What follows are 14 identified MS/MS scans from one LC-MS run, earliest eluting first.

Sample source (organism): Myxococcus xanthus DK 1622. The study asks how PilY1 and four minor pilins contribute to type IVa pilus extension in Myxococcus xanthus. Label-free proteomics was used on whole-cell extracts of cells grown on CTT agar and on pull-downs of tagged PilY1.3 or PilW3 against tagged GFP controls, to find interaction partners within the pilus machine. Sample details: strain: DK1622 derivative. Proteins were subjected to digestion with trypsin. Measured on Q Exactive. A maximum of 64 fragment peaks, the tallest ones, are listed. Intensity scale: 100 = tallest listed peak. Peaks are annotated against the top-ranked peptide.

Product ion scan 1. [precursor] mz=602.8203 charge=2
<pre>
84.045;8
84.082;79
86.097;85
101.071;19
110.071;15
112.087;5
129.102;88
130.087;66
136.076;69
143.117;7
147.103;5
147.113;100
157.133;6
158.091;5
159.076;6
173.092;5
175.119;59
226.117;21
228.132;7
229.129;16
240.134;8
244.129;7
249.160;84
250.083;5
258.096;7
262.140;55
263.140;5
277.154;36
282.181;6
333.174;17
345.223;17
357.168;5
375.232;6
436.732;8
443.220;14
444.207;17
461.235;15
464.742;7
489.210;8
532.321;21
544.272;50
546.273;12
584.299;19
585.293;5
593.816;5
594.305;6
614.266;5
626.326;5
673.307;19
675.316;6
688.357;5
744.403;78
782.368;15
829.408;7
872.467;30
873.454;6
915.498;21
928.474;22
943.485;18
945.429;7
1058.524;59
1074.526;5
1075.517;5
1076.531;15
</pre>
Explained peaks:
147.113  y1
262.140  y2
333.174  y3
461.235  y4
673.307  y6
829.408  y7
928.474  y8
464.742  y8²⁺
546.273  y9²⁺
277.154  b2
532.321  b4
744.403  b6
872.467  b7
436.732  b7²⁺
943.485  b8
1058.524  b9
129.102  y1-H2O
130.087  y1-NH3
244.129  y2-H2O
443.220  y4-H2O
444.207  y4-NH3
1074.526  y9-NH3
249.160  a2
915.498  a8
593.816  p-H2O²⁺
594.305  p-NH3²⁺
263.140  internal-YV
84.045  Q-NH3 immonium
84.082  K-NH3 immonium
86.097  L/I immonium
101.071  Q immonium
112.087  R-NH3 immonium
136.076  Y immonium
Best hit: LYVRPDQADK 99%
Chemical formula: C53H85N15O17
Calculated monoisotopic mass: 1203.6248 Da
Stretches of unproven order: P5-D6

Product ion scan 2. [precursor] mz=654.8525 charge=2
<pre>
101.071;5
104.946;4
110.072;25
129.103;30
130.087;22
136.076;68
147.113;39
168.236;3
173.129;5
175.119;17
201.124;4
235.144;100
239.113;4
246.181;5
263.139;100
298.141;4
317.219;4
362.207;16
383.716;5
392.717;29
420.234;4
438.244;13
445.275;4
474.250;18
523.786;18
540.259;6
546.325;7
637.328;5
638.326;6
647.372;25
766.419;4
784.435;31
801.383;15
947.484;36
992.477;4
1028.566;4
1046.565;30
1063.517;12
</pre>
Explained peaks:
147.113  y1
246.181  y2
317.219  y3
445.275  y4
546.325  y5
647.372  y6
784.435  y7
392.717  y7²⁺
947.484  y8
474.250  y8²⁺
1046.565  y9
523.786  y9²⁺
263.139  b2
362.207  b3
992.477  b8
1063.517  b9
129.103  y1-H2O
130.087  y1-NH3
766.419  y7-H2O
383.716  y7-H2O²⁺
1028.566  y9-H2O
235.144  a2
239.113  internal-HT
101.071  Q immonium
110.072  H immonium
136.076  Y immonium
Best hit: YVVYHTTQAVK 99%
Chemical formula: C61H93N15O17
Calculated monoisotopic mass: 1307.6874 Da
Stretches of unproven order: Y1-V2

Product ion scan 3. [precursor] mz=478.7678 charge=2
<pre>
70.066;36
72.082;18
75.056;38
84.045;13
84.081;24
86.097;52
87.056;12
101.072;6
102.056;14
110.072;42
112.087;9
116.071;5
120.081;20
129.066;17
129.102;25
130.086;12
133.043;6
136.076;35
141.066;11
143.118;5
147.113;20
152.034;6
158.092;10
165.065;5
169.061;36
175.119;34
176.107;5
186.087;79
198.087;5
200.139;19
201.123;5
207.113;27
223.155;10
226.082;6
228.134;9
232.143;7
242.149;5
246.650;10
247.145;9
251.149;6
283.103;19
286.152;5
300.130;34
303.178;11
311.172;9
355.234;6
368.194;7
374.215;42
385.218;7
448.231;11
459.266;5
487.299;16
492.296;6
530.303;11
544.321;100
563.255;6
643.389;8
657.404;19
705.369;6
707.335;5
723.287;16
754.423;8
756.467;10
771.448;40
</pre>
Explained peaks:
175.119  y1
232.143  y2
303.178  y3
374.215  y4
487.299  y5
544.321  y6
657.404  y7
771.448  y8
186.087  b2
300.130  b3
286.152  y3-NH3
754.423  y8-NH3
169.061  b2-NH3
283.103  b3-NH3
158.092  a2
129.066  internal-AG
200.139  internal-NL-CO
228.134  internal-NL
242.149  internal-GIA
355.234  internal-LGIA
84.045  Q-NH3 immonium
86.097  L/I immonium
87.056  N immonium
101.072  Q immonium
112.087  R-NH3 immonium
Best hit: GQNLGIAAGR 99%
Chemical formula: C39H69N15O13
Calculated monoisotopic mass: 955.5199 Da
Stretches of unproven order: G1-Q2

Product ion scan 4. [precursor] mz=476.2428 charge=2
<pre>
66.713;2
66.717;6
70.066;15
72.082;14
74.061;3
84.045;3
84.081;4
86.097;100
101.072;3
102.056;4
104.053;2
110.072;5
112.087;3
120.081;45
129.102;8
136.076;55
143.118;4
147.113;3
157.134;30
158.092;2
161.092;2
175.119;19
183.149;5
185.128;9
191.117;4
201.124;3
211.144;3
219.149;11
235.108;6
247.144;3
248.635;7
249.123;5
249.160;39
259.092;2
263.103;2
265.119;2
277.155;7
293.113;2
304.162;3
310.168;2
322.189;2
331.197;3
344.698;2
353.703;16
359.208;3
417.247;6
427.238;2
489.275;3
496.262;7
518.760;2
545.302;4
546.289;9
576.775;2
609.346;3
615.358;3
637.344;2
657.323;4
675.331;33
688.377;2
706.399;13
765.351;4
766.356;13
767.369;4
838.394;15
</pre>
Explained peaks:
175.119  y1
304.162  y2
417.247  y3
546.289  y4
675.331  y5
838.394  y6
277.155  b2
158.092  y1-NH3
657.323  y5-H2O
249.160  a2
259.092  internal-EE
265.119  internal-YE-CO
293.113  internal-YE
84.045  E-H2O immonium
86.097  L/I immonium
102.056  E immonium
112.087  R-NH3 immonium
136.076  Y immonium
Best hit: LYEELER 98%
Chemical formula: C42H66N10O15
Calculated monoisotopic mass: 950.4709 Da
Stretches of unproven order: none

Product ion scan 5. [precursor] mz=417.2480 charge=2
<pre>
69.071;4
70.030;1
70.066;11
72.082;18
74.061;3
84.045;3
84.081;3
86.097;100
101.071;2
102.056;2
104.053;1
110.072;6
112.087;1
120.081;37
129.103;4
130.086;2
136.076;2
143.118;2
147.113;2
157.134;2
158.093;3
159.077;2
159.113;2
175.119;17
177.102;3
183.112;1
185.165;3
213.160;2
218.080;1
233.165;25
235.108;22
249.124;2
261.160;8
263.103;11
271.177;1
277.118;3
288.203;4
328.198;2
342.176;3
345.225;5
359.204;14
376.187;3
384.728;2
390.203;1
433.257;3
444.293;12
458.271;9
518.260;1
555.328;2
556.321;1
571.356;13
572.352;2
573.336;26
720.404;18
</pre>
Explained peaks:
175.119  y1
288.203  y2
345.225  y3
444.293  y4
573.336  y5
720.404  y6
261.160  b2
390.203  b3
158.093  y1-NH3
271.177  y2-NH3
328.198  y3-NH3
555.328  y5-H2O
233.165  a2
249.124  internal-FE-CO
277.118  internal-FE
376.187  internal-FEV
72.082  V immonium
84.045  E-H2O immonium
86.097  L/I immonium
102.056  E immonium
112.087  R-NH3 immonium
120.081  F immonium
Best hit: IFEVGLR 99%
Chemical formula: C39H64N10O10
Calculated monoisotopic mass: 832.4807 Da
Stretches of unproven order: none

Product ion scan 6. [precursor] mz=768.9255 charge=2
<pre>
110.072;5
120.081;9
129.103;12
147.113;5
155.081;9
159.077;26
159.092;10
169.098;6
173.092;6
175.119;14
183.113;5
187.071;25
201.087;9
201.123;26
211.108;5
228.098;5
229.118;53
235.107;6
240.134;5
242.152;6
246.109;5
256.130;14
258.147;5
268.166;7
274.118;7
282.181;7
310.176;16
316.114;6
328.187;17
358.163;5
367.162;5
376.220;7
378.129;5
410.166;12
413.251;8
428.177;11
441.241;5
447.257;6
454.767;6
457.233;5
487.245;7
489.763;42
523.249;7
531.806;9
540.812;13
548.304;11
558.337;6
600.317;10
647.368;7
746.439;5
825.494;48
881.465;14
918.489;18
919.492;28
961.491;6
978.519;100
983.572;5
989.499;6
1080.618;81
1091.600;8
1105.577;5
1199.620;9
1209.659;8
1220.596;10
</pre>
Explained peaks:
175.119  y1
558.337  y6
825.494  y9
413.251  y9²⁺
983.572  y11
1080.618  y12
540.812  y12²⁺
1209.659  y13
229.118  b2
328.187  b3
457.233  b4
454.767  y10-H2O²⁺
531.806  y12-H2O²⁺
211.108  b2-H2O
310.176  b3-H2O
961.491  b10-H2O
201.123  a2
242.152  internal-GLA
256.130  internal-PGT
268.166  internal-PGL
Best hit: EVVEPGTPGLAAVAAR 90%
Chemical formula: C67H113N19O22
Calculated monoisotopic mass: 1535.8308 Da
Stretches of unproven order: E1-V2, G6-T7, P8-L10, A11-A15

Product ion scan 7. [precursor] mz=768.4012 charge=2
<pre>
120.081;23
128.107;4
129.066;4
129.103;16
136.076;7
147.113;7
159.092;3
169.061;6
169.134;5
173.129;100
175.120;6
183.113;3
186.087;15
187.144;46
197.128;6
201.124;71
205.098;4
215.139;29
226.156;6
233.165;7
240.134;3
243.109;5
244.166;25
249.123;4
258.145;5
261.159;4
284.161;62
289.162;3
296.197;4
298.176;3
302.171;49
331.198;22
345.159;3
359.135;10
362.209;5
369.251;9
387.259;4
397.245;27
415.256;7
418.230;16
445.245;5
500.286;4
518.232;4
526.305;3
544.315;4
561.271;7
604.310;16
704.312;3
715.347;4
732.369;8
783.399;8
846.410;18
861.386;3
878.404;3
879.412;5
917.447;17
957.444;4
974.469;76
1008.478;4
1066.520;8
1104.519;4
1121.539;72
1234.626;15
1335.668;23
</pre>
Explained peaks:
147.113  y1
244.166  y2
331.198  y3
418.230  y4
604.310  y5
732.369  y6
846.410  y7
917.447  y8
974.469  y9
1121.539  y10
561.271  y10²⁺
1234.626  y11
1335.668  y12
201.124  b2
302.171  b3
415.256  b4
129.103  y1-H2O
226.156  y2-H2O
715.347  y6-NH3
957.444  y9-NH3
1104.519  y10-NH3
183.113  b2-H2O
284.161  b3-H2O
397.245  b4-H2O
544.315  b5-H2O
173.129  a2
387.259  a4
129.066  internal-GA
186.087  internal-AN
187.144  internal-TL-CO
197.128  internal-TL-H2O
205.098  internal-FG
215.139  internal-TL
233.165  internal-LF-CO
243.109  internal-NQ
261.159  internal-LF
362.209  internal-TLF
120.081  F immonium
159.092  W immonium
Best hit: TVTLFGANQWSSPK 90%
Chemical formula: C70H106N18O21
Calculated monoisotopic mass: 1534.7780 Da
Stretches of unproven order: T1-V2

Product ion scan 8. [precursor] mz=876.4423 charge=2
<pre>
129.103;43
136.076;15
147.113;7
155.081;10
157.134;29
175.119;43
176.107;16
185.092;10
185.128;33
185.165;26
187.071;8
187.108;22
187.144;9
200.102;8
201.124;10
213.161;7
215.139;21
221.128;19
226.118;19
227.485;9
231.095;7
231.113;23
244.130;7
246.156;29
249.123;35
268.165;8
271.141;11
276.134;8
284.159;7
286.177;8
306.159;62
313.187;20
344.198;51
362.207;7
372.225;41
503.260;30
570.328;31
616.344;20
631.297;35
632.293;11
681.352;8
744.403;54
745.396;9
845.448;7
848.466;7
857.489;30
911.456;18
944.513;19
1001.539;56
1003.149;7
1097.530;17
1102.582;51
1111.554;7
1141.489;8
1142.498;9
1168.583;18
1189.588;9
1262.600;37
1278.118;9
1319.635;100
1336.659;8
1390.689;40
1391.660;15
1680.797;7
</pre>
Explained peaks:
175.119  y1
246.156  y2
503.260  y5
616.344  y6
744.403  y8
857.489  y9
944.513  y10
1001.539  y11
1102.582  y12
1262.600  y13
1319.635  y14
1390.689  y15
249.123  b2
362.207  b3
231.113  b2-H2O
344.198  b3-H2O
632.293  b6-H2O
221.128  a2
157.134  internal-LA-CO
185.128  internal-LA
187.144  internal-TL-CO
201.124  internal-SL
215.139  internal-TL
268.165  internal-TLA-H2O
286.177  internal-TLA
313.187  internal-ALGA
Best hit: FTLAGC[Carbamidomethyl]TGSLGALGAEAR 99%
Chemical formula: C74H122N22O25S
Calculated monoisotopic mass: 1750.8672 Da
Stretches of unproven order: F1-T2, G11-A12, G14-E16

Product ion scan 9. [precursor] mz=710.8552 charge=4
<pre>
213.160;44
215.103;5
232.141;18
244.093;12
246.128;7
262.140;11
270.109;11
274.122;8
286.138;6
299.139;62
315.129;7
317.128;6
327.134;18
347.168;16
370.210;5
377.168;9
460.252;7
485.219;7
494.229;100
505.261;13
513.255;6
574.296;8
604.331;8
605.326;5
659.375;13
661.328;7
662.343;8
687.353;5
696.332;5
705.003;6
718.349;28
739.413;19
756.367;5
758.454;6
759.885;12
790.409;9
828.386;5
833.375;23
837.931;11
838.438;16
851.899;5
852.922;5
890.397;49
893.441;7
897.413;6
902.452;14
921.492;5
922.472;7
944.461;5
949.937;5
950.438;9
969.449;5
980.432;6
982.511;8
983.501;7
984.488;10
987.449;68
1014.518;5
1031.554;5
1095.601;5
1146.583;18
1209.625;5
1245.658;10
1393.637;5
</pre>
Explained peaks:
347.168  y3
460.252  y4
574.296  y5
661.328  y6
718.349  y7
833.375  y8
890.397  y9
987.449  y10
494.229  y10²⁺
213.160  b2
969.449  y10-H2O
485.219  y10-H2O²⁺
215.103  internal-VD
270.109  internal-PGD
286.138  internal-VDA
Best hit: VLVDANLGWFHQTASTLPGDGSNLGDR 90%
Chemical formula: C124H190N36O41
Calculated monoisotopic mass: 2839.3889 Da
Stretches of unproven order: V1-L2, V3-L17, G25-R27

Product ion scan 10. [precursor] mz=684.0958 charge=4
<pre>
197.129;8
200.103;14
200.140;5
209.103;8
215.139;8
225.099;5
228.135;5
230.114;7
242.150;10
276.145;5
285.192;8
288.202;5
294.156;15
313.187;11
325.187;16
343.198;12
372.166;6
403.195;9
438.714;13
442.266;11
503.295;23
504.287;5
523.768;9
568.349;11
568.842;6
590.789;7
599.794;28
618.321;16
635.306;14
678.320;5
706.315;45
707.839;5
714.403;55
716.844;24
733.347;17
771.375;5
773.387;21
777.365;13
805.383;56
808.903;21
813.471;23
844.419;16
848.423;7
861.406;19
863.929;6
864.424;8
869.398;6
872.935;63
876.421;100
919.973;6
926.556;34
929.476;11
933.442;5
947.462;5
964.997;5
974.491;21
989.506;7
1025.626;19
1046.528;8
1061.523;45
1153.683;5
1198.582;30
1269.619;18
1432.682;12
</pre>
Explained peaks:
288.202  y2
503.295  y4
618.321  y5
733.347  y6
861.406  y7
974.491  y8
1061.523  y9
1198.582  y10
599.794  y10²⁺
1269.619  y11
1432.682  y12
716.844  y12²⁺
773.387  y13²⁺
808.903  y14²⁺
844.419  y15²⁺
872.935  y16²⁺
929.476  y17²⁺
964.997  y18²⁺
294.156  b3
706.315  b7
805.383  b8
403.195  b8²⁺
876.421  b9
438.714  b9²⁺
989.506  b10
1046.528  b11
523.768  b11²⁺
590.789  y10-H2O²⁺
707.839  y12-H2O²⁺
863.929  y16-H2O²⁺
864.424  y16-NH3²⁺
276.145  b3-H2O
678.320  a7
848.423  a9
200.103  internal-GAA
200.140  internal-NL-CO
209.103  internal-AH
225.099  internal-HS
228.135  internal-NL
242.150  internal-LQ
313.187  internal-AIGA
372.166  internal-YAH
Best hit: GVHPDEAVAIGAALYAHSLQDDTNLR 99%
Chemical formula: C118H185N35O40
Calculated monoisotopic mass: 2732.3518 Da
Stretches of unproven order: G1-H3, P4-A7, T23-N24, L25-R26

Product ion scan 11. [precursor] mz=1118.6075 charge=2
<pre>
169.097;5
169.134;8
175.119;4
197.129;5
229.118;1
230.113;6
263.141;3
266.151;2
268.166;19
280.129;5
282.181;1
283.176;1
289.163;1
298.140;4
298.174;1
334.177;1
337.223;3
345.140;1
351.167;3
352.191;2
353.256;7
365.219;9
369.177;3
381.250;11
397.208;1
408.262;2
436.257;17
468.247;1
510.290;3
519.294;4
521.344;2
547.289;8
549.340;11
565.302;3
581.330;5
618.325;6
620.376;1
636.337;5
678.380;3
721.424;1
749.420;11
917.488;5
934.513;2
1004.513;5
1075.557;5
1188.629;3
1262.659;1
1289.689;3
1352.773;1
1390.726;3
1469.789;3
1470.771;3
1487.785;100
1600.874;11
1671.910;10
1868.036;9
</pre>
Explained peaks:
175.119  y1
917.488  y8
1004.513  y9
1075.557  y10
1188.629  y11
1289.689  y12
1390.726  y13
1487.785  y14
1600.874  y15
1671.910  y16
1868.036  y18
934.513  y18²⁺
298.140  b3
369.177  b4
565.302  b6
636.337  b7
749.420  b8
1469.789  y14-H2O
1470.771  y14-NH3
280.129  b3-H2O
351.167  b4-H2O
547.289  b6-H2O
721.424  a8
169.097  internal-AP
169.134  internal-PV-CO
197.129  internal-PV
266.151  internal-PAP
268.166  internal-APV
282.181  internal-AIP
365.219  internal-PAPV
381.250  internal-PVAI
436.257  internal-PAPVA
549.340  internal-PAPVAI
Best hit: EAPAPVAIPTTLASPTTGSWLR 99%
Chemical formula: C101H162N26O31
Calculated monoisotopic mass: 2235.1899 Da
Stretches of unproven order: E1-P3, P5-V6, P15-L21

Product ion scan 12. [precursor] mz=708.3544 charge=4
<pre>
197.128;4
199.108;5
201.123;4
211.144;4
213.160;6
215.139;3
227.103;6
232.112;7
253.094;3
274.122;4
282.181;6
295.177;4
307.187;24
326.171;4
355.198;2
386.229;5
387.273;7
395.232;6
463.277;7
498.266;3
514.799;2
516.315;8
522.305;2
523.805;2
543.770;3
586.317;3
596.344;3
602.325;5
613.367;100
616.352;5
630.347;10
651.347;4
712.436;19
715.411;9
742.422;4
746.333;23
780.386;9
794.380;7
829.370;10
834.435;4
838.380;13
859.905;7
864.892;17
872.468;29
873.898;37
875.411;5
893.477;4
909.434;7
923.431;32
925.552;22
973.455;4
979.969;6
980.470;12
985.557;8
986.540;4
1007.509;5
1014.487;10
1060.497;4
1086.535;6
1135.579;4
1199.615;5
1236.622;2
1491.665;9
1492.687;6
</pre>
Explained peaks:
387.273  y3
516.315  y4
613.367  y5
307.187  y5²⁺
712.436  y6
872.468  y7
985.557  y8
794.380  b6
980.470  b7
1491.665  b12
746.333  b12²⁺
838.380  b14²⁺
873.898  b15²⁺
923.431  b16²⁺
979.969  b17²⁺
596.344  y5-NH3
829.370  b14-H2O²⁺
864.892  b15-H2O²⁺
197.128  internal-VP
199.108  internal-PE-CO
213.160  internal-VL
227.103  internal-PE
253.094  internal-HD
274.122  internal-LC[Carbamidomethyl]
326.171  internal-VPE
355.198  internal-PSAV
Best hit: FRLDFDWTGTHDPSAVLC[Carbamidomethyl]VPEVIR 90%
Chemical formula: C128H192N34O37S
Calculated monoisotopic mass: 2829.3908 Da
Stretches of unproven order: F1-D6, T8-D12, P13-S14, V22-R24

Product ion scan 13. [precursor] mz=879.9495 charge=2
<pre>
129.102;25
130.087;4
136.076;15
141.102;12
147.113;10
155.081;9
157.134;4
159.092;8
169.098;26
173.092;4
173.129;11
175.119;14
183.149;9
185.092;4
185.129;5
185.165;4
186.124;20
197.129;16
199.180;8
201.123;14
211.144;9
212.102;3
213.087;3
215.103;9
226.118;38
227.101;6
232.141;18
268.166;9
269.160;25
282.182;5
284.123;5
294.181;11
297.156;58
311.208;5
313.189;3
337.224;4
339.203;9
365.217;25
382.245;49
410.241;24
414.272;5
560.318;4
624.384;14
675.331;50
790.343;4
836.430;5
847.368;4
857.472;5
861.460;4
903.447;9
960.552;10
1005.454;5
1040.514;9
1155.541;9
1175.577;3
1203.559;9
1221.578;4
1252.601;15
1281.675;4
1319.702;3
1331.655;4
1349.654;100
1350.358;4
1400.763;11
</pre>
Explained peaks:
147.113  y1
560.318  y5
836.430  y7
1040.514  y9
1155.541  y10
1252.601  y11
1349.654  y12
675.331  y12²⁺
226.118  b3
297.156  b4
410.241  b5
129.102  y1-H2O
130.087  y1-NH3
269.160  a4
382.245  a5
141.102  internal-PA-CO
155.081  internal-GP
157.134  internal-AL-CO
169.098  internal-PA
183.149  internal-LP-CO
185.092  internal-PD-CO
185.129  internal-AL
211.144  internal-LP
213.087  internal-PD
282.182  internal-PAL
339.203  internal-GPAL
159.092  W immonium
Best hit: AGPALPPDGFFEGWGLK 98%
Chemical formula: C85H119N19O22
Calculated monoisotopic mass: 1757.8777 Da
Stretches of unproven order: A1-P3, G9-F10, F11-E12, G13-L16

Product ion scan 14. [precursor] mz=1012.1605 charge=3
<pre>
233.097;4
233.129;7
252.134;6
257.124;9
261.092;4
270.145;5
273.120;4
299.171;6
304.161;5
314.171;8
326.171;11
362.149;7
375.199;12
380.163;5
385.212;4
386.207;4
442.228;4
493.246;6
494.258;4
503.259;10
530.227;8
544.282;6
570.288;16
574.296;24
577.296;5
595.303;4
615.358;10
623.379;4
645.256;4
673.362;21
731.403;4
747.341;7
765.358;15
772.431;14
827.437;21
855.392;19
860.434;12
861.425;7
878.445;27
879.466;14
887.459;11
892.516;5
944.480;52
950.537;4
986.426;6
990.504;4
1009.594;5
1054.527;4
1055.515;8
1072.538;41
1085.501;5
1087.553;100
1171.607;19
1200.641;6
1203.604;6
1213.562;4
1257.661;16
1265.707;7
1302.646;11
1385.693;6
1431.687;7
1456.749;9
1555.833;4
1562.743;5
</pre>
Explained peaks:
304.161  y2
375.199  y3
503.259  y4
252.134  y4²⁺
574.296  y5
673.362  y6
772.431  y7
887.459  y8
944.480  y9
1072.538  y10
1171.607  y11
1302.646  y12
1431.687  y13
1562.743  y14
233.097  b2
380.163  b3
493.246  b4
765.358  b7
878.445  b8
1203.604  b11
1054.527  y10-H2O
1055.515  y10-NH3
577.296  y11-H2O²⁺
362.149  b3-H2O
747.341  b7-H2O
860.434  b8-H2O
861.425  b8-NH3
261.092  internal-ME
270.145  internal-PAT
273.120  internal-SGQ
299.171  internal-GQI
314.171  internal-DVV
326.171  internal-PLD
494.258  internal-PLDPA
530.227  internal-PATME
Best hit: MTFLSGQIPLDPATMEMVQGDVVAQAER 99%
Chemical formula: C130H212N34O43S3
Calculated monoisotopic mass: 3033.4610 Da
Stretches of unproven order: M1-T2, S5-Q7, P9-D11, P12-T14, E27-R28